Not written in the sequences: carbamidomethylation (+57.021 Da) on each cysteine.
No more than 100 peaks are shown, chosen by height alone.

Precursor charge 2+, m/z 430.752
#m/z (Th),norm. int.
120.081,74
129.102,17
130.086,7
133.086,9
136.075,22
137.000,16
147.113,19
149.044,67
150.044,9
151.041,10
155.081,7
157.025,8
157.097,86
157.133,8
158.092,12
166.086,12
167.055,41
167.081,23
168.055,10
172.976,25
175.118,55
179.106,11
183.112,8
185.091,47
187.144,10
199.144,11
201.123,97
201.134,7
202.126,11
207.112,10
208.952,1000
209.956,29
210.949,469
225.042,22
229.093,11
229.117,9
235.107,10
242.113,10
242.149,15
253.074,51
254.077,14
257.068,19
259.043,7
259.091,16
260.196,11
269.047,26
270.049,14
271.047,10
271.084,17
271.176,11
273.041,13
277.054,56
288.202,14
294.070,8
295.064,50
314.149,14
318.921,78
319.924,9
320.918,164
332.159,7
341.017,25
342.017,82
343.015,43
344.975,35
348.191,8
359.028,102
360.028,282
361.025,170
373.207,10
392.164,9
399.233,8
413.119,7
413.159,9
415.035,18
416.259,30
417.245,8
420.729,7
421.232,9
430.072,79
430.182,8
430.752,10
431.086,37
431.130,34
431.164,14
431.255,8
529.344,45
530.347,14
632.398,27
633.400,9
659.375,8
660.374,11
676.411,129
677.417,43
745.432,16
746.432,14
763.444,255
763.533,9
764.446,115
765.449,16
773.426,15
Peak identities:
ion	m/z
y1 +R	175.12
y2 +L	288.20
y3 +Q	416.26
y4 +L	529.34
y5 +F	676.41
y6 +S	763.44
b2 +PS	185.09
b3 +F	332.16
y1-NH3	158.09
y2-NH3	271.18
y3-NH3	399.23
y6-H2O	745.43
b2-H2O	167.08
b3-H2O	314.15
a2	157.10
precursor^2	430.75
SFL internal	348.19
immonium F	120.08
y4 isotope	530.35
y5 isotope	677.42
y6-H2O isotope	746.43
y6 isotope	764.45
y6 2nd isotope	765.45
Ranking:
  PSFLQLR, 0.99
Mods: none | Formula: C40H65N11O10 | Theoretical neutral mass: 859.4916 Da | Share of listed intensity explained: 22% | Bond coverage: 6 of 6 | Order taken from the database: none

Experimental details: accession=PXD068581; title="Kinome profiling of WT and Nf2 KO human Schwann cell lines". Sample source (organism): Homo sapiens. Recorded for this sample: strain: hTERT ipn02.3 2lambda Schwann cell line; material: cultured Schwann cells; genotype: NF2 knockout; clone: NF2 knockout clone 3; medium: DMEM with 10% fetal bovine serum; extract: multiplexed kinase inhibitor bead (MIB) enrichment. Peptides were generated by digestion with trypsin. These are HCD spectra acquired on Q Exactive HF.